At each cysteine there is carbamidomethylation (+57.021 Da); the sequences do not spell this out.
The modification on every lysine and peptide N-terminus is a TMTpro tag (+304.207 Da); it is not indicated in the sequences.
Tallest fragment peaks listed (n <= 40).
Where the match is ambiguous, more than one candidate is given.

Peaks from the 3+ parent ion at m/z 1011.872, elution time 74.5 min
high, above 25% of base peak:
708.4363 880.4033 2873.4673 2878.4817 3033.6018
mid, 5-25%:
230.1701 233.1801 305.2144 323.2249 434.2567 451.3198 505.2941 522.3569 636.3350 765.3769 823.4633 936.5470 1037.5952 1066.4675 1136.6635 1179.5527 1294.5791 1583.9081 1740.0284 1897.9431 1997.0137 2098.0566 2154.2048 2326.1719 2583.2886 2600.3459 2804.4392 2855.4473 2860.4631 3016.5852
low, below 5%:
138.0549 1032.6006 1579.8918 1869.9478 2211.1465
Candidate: EAMEDGEIDGNKVTLDWAK
Assignment confidence: 99%
PTMs: only the fixed ones
Molecular formula: C114[13C]21H216N26[15N]6O43S
Calculated mass: 3032.5946 Da
Explained intensity: 69%
Order not shown by the fragments: G6-E7, G10-K12
Peak identities: 451.3198 = y1+, 522.3569 = y2+, 708.4363 = y3+, 823.4633 = y4+, 936.5470 = y5+, 1037.5952 = y6+, 1136.6635 = y7+, 1740.0284 = y10+, 2154.2048 = y14+, 2600.3459 = y18+, 434.2567 = b1+, 505.2941 = b2+, 636.3350 = b3+, 765.3769 = b4+, 880.4033 = b5+, 1066.4675 = b7+, 1179.5527 = b8+, 1294.5791 = b9+, 1897.9431 = b12+, 1997.0137 = b13+, 2098.0566 = b14+, 2211.1465 = b15+, 2326.1719 = b16+, 2583.2886 = b18+, 1869.9478 = a12+, 3033.6018 = parent+, 305.2144 = intact tag

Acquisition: Sample species: Rattus norvegicus. The sample: material: hippocampus; time: young adult (8 weeks old at start); tmt mix: ethanol gavage and water gavage rats; fraction: 21. enzyme=trypsin. Acquisition instrument: Q Exactive HF.